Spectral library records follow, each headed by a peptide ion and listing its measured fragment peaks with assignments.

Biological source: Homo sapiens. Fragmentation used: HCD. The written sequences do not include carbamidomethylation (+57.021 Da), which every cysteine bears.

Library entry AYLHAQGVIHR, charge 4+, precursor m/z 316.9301
- 110.072	35 [immonium H]
- 116.071	2
- 119.050	6
- 120.081	2
- 129.103	6
- 130.098	1
- 136.077	100 [immonium Y]
- 138.067	2
- 156.078	3
- 156.593	6 [y(2)++]
- 157.109	5 [y(1)-H2O]
- 158.093	5 [y(1)-NH3]
- 166.050	2
- 166.062	9
- 175.120	51 [y(1)]
- 178.135	5
- 181.109	5 [HA-CO internal]
- 183.078	6
- 183.101	1
- 200.104	6 [AQ internal]
- 207.114	37 [a(2)]
- 209.104	19 [HA internal]
- 213.136	7 [y(3)++]
- 213.994	6
- 222.089	1
- 223.156	7 [LH-CO internal]
- 226.131	2
- 233.134	2
- 233.164	2
- 234.124	12 [b(4)-H2O++]
- 235.110	2 [b(2)]
- 249.161	13
- 251.152	30 [LH internal]
- 252.150	6
- 255.991	9
- 257.125	3 [AQG internal]
- 271.016	2
- 272.023	5
- 277.141	4
- 278.126	3
- 281.163	2
- 284.010	3
- 289.676	2
- 294.169	10 [y(2)-H2O]
- 295.150	4 [y(2)-NH3]
- 302.127	2
- 304.178	2
- 306.509	4 [y(8)+++]
- 311.176	2
- 312.179	48 [y(2)]
- 319.153	6
- 322.191	5 [LHA internal]
- 328.201	1
- 337.163	3 [HAQ internal]
- 339.215	3
- 346.206	2
- 346.698	3 [y(6)-NH3++]
- 350.184	1
- 373.218	7
- 373.711	2
- 377.159	2
- 390.227	2
- 391.218	1
- 394.186	10 [HAQG internal]
- 396.203	2
- 407.245	2 [GVIH internal]
- 408.239	2 [y(3)-NH3]
- 414.217	5 [YLH internal]
- 422.180	3
- 425.264	62 [y(3)]
- 450.250	2 [LHAQ internal]
- 459.259	4 [y(8)++]
- 462.248	1
- 465.258	3
- 472.233	2
- 476.229	2
- 479.275	3
- 485.249	2 [b(4)]
- 489.260	1
- 490.240	3
- 493.254	7
- 507.270	11
- 518.273	2
- 524.333	5 [y(4)]
- 535.261	2
- 561.317	1
- 564.330	1 [y(5)-NH3]
- 571.304	1
- 578.347	2
- 581.355	25 [y(5)]
- 582.269	1
- 589.311	2
- 606.340	7
- 653.309	3
- 670.331	6
- 691.405	2
- 692.390	6 [y(6)-NH3]
- 709.415	9 [y(6)]
- 769.403	1
- 780.451	11 [y(7)]
Conf.: secure, 99%

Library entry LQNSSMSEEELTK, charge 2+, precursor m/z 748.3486
- 110.751	2
- 129.102	5 [y(1)-H2O]
- 131.118	31
- 136.435	3
- 138.623	3
- 147.112	4 [y(1)]
- 175.119	4
- 193.039	4
- 195.037	3
- 208.096	5
- 217.084	4
- 225.122	22 [b(2)-NH3]
- 230.149	3 [y(2)-H2O]
- 242.150	55 [b(2)]
- 243.109	5 [QN internal]
- 247.837	4
- 248.160	6 [y(2)]
- 283.685	4
- 294.951	16
- 300.772	4
- 356.191	4 [b(3)]
- 361.243	5 [y(3)]
- 490.289	6 [y(4)]
- 559.742	4
- 619.326	6 [y(5)]
- 624.786	6
- 682.799	14 [y(12)-H2O++]
- 731.330	7
- 739.333	7 [precursor-H2O++]
- 820.334	5
- 835.397	37 [y(7)]
- 836.413	10
- 966.431	9 [y(8)]
- 967.446	6
- 1053.476	33 [y(9)]
- 1062.021	6
- 1140.504	27 [y(10)]
- 1236.559	5
- 1237.534	21 [y(11)-NH3]
- 1238.510	5
- 1254.552	100 [y(11)]
- 1365.577	6 [y(12)-NH3]
Conf.: secure, 99%